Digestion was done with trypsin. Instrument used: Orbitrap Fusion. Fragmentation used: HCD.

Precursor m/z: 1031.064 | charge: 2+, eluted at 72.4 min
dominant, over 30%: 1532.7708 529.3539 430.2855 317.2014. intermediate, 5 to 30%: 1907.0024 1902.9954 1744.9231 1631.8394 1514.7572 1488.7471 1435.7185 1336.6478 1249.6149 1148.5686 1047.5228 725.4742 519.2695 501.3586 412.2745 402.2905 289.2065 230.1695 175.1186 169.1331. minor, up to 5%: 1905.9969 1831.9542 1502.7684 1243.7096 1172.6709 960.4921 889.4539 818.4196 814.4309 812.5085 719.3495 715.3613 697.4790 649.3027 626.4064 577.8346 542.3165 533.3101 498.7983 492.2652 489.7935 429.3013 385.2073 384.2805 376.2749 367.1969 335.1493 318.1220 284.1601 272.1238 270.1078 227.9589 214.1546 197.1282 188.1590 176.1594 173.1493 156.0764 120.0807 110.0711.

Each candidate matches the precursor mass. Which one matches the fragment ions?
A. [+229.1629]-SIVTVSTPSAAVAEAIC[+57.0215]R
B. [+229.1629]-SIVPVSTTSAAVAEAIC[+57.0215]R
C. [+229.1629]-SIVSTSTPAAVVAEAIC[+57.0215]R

B
For the b and y ions, the match counts are 16 for A, 23 for B and 12 for C.

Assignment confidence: confident, 99%
Fragment annotation: internal VP-28 (169.13), y1 (175.12), internal VP (197.13), tag ion (230.17), internal AEA (272.12), internal PVS (284.16), a1 (289.21), b1 (317.20), y2-17 (318.12), y2 (335.15), internal PVST (385.21), a2 (402.29), b2-18 (412.27), b2 (430.29), a3 (501.36), y4 (519.27), b3 (529.35), b4 (626.41), a5 (697.48), y6 (719.35), b5 (725.47), b6 (812.51), y7 (818.42), y8 (889.45), y9 (960.49), y10 (1047.52), y11 (1148.57), b10 (1172.67), b11 (1243.71), y12 (1249.61), y13 (1336.65), y14 (1435.72), y15-18 (1514.76), y15 (1532.77), y16 (1631.84), y17 (1744.92)